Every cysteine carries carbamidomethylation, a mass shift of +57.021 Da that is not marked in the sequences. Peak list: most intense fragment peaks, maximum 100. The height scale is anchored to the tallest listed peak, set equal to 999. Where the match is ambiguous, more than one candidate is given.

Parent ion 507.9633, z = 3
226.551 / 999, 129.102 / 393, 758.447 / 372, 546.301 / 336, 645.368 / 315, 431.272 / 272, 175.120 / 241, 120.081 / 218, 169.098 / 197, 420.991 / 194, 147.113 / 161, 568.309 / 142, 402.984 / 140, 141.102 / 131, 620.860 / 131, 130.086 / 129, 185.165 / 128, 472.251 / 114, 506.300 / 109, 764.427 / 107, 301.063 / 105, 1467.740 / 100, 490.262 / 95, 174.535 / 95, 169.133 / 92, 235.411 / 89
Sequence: APIGTAGPVLVDGAKR 99%
Modifications: none
Monoisotopic mass: 1520.8675 Da
Backbone bonds with an ion: 9 of 15
Source protein: Alpha-L-rhamnosidase six-hairpin glycosidase domain-containing protein (FOMPIDRAFT_145400, S8DQD7)
Protein positions: 235-250
Measured neutral mass: 1520.868 Da
Termini: one end was not made by the enzyme
Residues the ladder does not order: A1-P2, G4-A6, P8-V9, G13-K15
What each peak is:
* 175.120 = y1+
* 431.272 = y4+
* 546.301 = y5+
* 645.368 = y6+
* 758.447 = y7+
* 506.300 = y10++
* 620.860 = y13++
* 169.098 = b2+
* 568.309 = b7+
* 764.427 = b9+
* 141.102 = a2+

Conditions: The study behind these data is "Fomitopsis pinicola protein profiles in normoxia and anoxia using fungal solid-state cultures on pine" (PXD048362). Biological source: Fomitopsis pinicola. Protein cleavage by trypsin. Tandem mass spectra were obtained on Orbitrap Exploris 480.